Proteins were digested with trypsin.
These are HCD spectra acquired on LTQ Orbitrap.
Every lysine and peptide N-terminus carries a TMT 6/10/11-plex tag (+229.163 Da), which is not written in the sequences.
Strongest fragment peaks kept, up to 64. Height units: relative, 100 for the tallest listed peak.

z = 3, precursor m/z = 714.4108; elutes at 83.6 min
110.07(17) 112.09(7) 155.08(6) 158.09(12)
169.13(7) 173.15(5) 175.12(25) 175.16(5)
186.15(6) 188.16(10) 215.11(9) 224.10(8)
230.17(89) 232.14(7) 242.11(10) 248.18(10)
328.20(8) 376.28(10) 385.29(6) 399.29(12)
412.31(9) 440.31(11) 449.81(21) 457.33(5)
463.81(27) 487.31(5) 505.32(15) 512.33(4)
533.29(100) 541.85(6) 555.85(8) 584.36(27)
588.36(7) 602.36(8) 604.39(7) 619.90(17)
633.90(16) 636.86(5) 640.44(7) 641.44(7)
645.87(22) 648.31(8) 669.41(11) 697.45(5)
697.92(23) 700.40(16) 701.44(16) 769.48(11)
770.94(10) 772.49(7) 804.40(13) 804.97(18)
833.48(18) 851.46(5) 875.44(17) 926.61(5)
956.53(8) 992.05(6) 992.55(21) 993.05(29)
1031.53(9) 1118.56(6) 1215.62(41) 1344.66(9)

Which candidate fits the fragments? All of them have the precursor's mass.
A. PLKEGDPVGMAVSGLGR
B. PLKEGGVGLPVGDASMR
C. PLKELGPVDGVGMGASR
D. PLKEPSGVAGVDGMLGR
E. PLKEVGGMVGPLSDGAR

Select D (PLKEPSGVAGVDGMLGR).

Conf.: 99%
What each peak is: imm. R-NH3 (112.09) | y1-NH3+ (158.09) | y1+ (175.12) | y2-NH3+ (215.11) | int. PSG-H2O (224.10) | whole tag (230.17) | y2+ (232.14) | int. PSG (242.11) | y3-NH3+ (328.20) | b3++ (399.29) | a2+ (412.31) | b2+ (440.31) | b4++ (463.81) | int. KE (487.31) | b5++ (512.33) | y5+ (533.29) | b6++ (555.85) | b7++ (584.36) | b8++ (633.90) | y6+ (648.31) | b9++ (669.41) | int. LKEP (697.45) | b10++ (697.92) | y8+ (804.40) | b12++ (804.97) | b13++ (833.48) | y15++ (851.46) | y9+ (875.44) | b4+ (926.61) | y11+ (1031.53) | y12+ (1118.56) | y13+ (1215.62) | y14+ (1344.66)